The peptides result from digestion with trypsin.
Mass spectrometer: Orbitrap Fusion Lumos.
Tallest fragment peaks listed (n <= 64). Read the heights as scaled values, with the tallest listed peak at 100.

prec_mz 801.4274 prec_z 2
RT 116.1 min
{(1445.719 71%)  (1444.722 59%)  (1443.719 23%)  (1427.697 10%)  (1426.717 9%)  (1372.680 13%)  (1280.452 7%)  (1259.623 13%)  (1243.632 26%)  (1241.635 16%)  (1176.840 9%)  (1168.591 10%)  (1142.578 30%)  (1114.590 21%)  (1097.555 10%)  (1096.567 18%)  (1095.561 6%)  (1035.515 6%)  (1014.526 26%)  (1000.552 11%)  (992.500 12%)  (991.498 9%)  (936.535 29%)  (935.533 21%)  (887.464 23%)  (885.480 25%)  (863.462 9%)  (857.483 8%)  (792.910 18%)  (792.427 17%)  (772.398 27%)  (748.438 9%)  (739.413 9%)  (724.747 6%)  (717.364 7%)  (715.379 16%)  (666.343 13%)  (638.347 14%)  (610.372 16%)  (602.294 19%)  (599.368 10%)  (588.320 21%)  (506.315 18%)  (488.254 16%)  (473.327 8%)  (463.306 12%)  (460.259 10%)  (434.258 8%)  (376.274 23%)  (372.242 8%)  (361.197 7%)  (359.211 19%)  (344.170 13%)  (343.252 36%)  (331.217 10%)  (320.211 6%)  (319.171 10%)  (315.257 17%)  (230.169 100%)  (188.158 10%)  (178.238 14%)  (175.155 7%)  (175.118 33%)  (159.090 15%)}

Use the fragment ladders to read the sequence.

The precursor is at m/z 801.4274, its charge is 2+, and its neutral mass is 1600.840 Da.

Start at 19.018 (water plus a proton) and follow the y series from the C-terminus:
y1 175.118: +156.100 = R
y2 361.197: +186.079 = W
y3 460.259: +99.062 = V
y4 588.320: +128.061 = Q
y5 717.364: +129.044 = E
y7 887.464: +170.100 = a gap (could be A + V, or G + L/I, in either order)
y8 1000.552: +113.088 = L/I
y9 1114.590: +114.038 = N
y10 1243.632: +129.042 = E
Remaining mass between the last y ion and MH+: 358.22 = E with the terminal +229.16

Stepping through the b ions from the N-terminus, beginning from a proton (1.007):
b1 359.211: +358.204 = E with the terminal +229.16
b2 488.254: +129.043 = E
b3 602.294: +114.040 = N
b4 715.379: +113.085 = L/I
b5 772.398: +57.019 = G
b6 885.480: +113.082 = L/I
b7 1014.526: +129.046 = E
b8 1142.578: +128.052 = Q
b9 1241.635: +99.057 = V
Between the last b ion and the whole peptide (MH+ - H2O): 342.20 = an unassigned stretch

The matched peptide reads (tmt)-EENLGLEQVWR and has a calculated mass of 1600.841 Da. Note that the steps do not separate L from I.

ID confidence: 99%
Assigned peaks: 159.090 = Imm-W | 175.118 = y1 | 230.169 = whole tag | 331.217 = a1 | 344.170 = y2-NH3 | 359.211 = b1 | 361.197 = y2 | 460.259 = y3 | 488.254 = b2 | 588.320 = y4 | 602.294 = b3 | 715.379 = b4 | 717.364 = y5 | 772.398 = b5 | 792.427 = precursor-H2O^2 | 792.910 = precursor-NH3^2 | 857.483 = a6 | 885.480 = b6 | 887.464 = y7 | 1000.552 = y8 | 1014.526 = b7 | 1096.567 = y9-H2O | 1097.555 = y9-NH3 | 1114.590 = y9 | 1142.578 = b8 | 1241.635 = b9 | 1243.632 = y10
Probably co-isolated: (tmt)-LYC(cam)PVEFSK(tmt) (2+), giving 376.274 = y1 | 463.306 = y2 | 506.315 = b2 | 610.372 = y3 | 666.343 = b3 | 739.413 = y4 | 935.533 = y6 | 991.498 = b6 | 1095.561 = y7